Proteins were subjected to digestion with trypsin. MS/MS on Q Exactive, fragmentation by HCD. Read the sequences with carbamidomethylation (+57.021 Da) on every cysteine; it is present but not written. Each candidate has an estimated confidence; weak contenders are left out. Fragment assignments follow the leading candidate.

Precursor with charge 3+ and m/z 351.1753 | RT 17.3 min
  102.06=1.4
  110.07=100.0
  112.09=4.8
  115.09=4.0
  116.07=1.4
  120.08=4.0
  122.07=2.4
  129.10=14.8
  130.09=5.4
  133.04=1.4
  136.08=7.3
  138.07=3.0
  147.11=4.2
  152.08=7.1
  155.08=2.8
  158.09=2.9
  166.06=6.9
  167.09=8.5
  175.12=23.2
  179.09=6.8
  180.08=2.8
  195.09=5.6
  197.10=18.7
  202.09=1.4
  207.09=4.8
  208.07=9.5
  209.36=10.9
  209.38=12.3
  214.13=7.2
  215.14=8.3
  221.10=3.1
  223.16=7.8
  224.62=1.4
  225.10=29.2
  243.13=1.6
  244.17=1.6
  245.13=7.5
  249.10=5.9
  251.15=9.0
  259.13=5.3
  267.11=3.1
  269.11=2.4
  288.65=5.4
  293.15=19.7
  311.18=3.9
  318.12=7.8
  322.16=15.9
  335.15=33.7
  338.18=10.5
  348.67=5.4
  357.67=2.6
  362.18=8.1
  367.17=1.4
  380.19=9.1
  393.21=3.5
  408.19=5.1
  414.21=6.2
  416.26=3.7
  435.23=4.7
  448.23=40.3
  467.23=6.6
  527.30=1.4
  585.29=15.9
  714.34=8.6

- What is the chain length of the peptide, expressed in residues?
  Its length is 8 residues.

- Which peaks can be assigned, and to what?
  175.12 (y1), 335.15 (y2), 448.23 (y3), 224.62 (y3(2+)), 585.29 (y4), 293.15 (y4(2+)), 714.34 (y5), 357.67 (y5(2+)), 414.21 (y6(2+)), 322.16 (y7(3+)), 225.10 (b2), 338.18 (b3), 467.23 (b4), 158.09 (y1-NH3), 318.12 (y2-NH3), 348.67 (y5-H2O(2+)), 207.09 (b2-H2O), 197.10 (a2), 215.14 (int. LE-CO), 223.16 (int. HL-CO), 243.13 (int. LE), 249.10 (int. EH-H2O), 251.15 (int. HL), 267.11 (int. EH), 362.18 (int. HLE-H2O), 380.19 (int. HLE), 102.06 (imm. E), 110.07 (imm. H), 112.09 (imm. R-NH3), 133.04 (imm. C(cam))

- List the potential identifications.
  SHLEHLCR
Probability correct: 0.99